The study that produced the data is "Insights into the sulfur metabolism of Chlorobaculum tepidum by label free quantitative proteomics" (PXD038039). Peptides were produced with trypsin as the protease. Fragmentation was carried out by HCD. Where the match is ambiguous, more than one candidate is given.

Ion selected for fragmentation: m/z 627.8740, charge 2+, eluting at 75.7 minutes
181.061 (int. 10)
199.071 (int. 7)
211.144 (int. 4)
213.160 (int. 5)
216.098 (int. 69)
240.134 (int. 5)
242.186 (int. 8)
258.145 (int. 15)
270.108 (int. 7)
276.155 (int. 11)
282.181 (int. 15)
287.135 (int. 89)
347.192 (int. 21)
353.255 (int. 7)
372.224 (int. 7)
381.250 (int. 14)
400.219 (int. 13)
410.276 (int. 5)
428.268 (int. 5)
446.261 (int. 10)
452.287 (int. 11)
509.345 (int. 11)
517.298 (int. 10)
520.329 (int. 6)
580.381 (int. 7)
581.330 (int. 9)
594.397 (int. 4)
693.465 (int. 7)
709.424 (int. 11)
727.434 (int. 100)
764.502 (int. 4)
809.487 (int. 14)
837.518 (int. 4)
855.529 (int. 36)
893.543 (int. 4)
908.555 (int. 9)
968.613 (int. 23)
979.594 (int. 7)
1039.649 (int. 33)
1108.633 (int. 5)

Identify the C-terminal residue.
K, that is, lysine.

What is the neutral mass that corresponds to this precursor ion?
1253.733 Da. Working: subtract the proton mass 1.00728 from the m/z, then multiply by 2.

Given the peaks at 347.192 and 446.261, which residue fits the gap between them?
The two peaks differ by 99.069; this matches valine (V), residue mass 99.068.

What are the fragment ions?
y2 (276.155), y3 (347.192), y4 (446.261), y5 (517.298), y7 (727.434), y8 (855.529), y8^2 (428.268), y9 (968.613), y10 (1039.649), y10^2 (520.329), b2 (216.098), b3 (287.135), b4 (400.219), b8 (809.487), b9 (908.555), b10 (979.594), b11 (1108.633), y2-18 (258.145), y7-18 (709.424), y8-18 (837.518), b2-17 (199.071), b3-17 (270.108), a4 (372.224), int PL (211.144), int LK (242.186), int PLA (282.181), int PLAV (381.250), int ALKP (410.276), int PLAVA (452.287), int PLAVAE (581.330)

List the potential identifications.
#1 SQALKPLAVAEK, very strong, 99%

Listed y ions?
y2, y3, y4, y5, y7, y8, y9 and y10.

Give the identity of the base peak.
At m/z 727.434: y7, corresponding to the last 7 residues (PLAVAEK), charge 1+.

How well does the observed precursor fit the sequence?
The mass error is -0.7 ppm, as the calculated m/z is 627.8744.